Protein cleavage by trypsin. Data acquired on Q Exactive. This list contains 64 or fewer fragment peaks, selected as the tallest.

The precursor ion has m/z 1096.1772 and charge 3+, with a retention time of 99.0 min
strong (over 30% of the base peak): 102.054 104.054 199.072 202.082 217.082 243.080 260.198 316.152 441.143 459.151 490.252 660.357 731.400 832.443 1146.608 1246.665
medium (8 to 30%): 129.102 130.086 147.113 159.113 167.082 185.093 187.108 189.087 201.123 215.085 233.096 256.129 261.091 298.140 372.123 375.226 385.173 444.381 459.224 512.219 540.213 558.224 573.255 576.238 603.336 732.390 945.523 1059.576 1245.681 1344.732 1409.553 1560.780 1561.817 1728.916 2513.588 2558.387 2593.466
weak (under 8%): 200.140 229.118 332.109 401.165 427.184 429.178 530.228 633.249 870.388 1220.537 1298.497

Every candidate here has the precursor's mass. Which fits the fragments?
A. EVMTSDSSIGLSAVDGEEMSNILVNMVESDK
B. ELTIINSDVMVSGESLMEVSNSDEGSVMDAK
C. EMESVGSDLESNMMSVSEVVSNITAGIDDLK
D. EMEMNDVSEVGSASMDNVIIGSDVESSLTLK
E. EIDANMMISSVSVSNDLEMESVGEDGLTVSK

C, which is EMESVGSDLESNMMSVSEVVSNITAGIDDLK.

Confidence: 99%
Assignments:
102.054,a1
104.054,M immonium
129.102,y1-H2O
130.086,y1-NH3
147.113,y1
159.113,internal SV-CO
187.108,internal SV
189.087,internal ES-CO
199.072,internal ES-H2O
201.123,internal DL-CO
202.082,internal SN
217.082,internal ES
229.118,internal DL
233.096,a2
243.080,b2-H2O
260.198,y2
261.091,b2
298.140,internal ESV-H2O
316.152,internal ESV
372.123,b3-H2O
375.226,y3
401.165,internal GIDD
459.151,b4-H2O
490.252,y4
558.224,b5-H2O
576.238,b5
603.336,y5
633.249,b6
660.357,y6
731.400,y7
832.443,y8
945.523,y9
1059.576,y10
1146.608,y11
1245.681,y12
1344.732,y13
1409.553,b13
1560.780,y15
1728.916,y17-H2O